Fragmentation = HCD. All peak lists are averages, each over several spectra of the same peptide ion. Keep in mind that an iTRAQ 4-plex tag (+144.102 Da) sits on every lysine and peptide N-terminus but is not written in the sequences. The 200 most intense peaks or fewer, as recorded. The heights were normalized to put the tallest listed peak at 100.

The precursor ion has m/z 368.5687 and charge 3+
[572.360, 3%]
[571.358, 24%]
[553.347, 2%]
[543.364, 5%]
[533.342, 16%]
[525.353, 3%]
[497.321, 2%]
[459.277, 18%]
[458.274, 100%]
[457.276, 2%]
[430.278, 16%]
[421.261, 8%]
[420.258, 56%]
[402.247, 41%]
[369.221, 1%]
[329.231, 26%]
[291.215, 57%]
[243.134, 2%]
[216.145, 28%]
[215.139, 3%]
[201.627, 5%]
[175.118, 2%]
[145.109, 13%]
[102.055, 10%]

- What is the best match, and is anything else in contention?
  AIELLEK
Confidence in the match: 0.99
Runners-up: none

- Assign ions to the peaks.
  - immonium E, 102.055
- tag ion, 145.109
- y2-H2O++, 201.627
- internal-IE-CO, 215.139
- b1, 216.145
- internal-IE, 243.134
- y1, 291.215
- b2, 329.231
- y2-H2O, 402.247
- y2, 420.258
- y2 13C, 421.261
- a3, 430.278
- b3, 458.274
- b3 13C, 459.277
- y3, 533.342
- a4, 543.364
- b4-H2O, 553.347
- b4, 571.358
- b4 13C, 572.360

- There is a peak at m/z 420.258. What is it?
  Identity of m/z 420.258: y2 - the last 2 residues (EK), charge 1+.

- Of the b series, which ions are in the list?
  b1, b2, b3 and b4.

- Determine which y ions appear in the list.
  y1, y2 and y3.